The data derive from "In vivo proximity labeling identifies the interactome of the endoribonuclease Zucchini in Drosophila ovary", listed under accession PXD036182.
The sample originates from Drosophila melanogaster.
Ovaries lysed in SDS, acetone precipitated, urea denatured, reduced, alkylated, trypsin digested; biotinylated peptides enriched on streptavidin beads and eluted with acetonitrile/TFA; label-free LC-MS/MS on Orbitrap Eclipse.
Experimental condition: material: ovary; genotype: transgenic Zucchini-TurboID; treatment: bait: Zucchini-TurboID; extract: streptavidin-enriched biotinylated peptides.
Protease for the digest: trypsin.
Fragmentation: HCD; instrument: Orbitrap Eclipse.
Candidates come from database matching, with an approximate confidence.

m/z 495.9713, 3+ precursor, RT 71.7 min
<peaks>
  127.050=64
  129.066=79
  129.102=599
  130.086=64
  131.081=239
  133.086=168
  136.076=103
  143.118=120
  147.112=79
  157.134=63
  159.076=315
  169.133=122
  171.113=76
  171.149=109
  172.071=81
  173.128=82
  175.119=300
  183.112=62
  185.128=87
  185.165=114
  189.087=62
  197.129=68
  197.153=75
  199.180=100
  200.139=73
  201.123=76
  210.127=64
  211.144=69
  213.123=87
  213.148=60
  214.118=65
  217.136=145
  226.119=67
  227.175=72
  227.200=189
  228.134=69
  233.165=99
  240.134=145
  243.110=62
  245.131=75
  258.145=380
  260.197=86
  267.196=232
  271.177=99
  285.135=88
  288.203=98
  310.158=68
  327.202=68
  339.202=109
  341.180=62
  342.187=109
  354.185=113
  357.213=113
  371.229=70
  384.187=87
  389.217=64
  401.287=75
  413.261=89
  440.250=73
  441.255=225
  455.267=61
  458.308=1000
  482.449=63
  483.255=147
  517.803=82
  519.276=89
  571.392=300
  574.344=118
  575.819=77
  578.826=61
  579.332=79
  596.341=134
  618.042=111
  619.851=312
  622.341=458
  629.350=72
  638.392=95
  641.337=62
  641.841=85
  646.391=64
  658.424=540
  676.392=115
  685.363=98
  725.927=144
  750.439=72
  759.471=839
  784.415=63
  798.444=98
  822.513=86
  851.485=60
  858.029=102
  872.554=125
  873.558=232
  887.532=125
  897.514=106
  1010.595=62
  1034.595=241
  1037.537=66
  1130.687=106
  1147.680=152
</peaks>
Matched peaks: 175.119 (y1); 288.203 (y2); 401.287 (y3); 458.308 (y4); 571.392 (y5); 658.424 (y6); 759.471 (y7); 872.554 (y8); 159.076 (b2); 258.145 (b3); 357.213 (b4); 271.177 (y2-NH3); 240.134 (b3-H2O); 339.202 (b4-H2O); 483.255 (b6-H2O); 596.341 (b7-H2O); 1010.595 (b11-H2O); 131.081 (a2); 327.202 (AVVG internal); 371.229 (GSII internal)
Ranking:
* SAVVGSIITSLGILR - 0.99
Chemical formula: C66H120N18O20
Calculated monoisotopic mass: 1484.8926 Da
Intensity explained: 37%
Backbone bonds with an ion: 11 of 14
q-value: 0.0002
Species: Drosophila melanogaster
Stretches of unproven order: S1-A2, G5-I7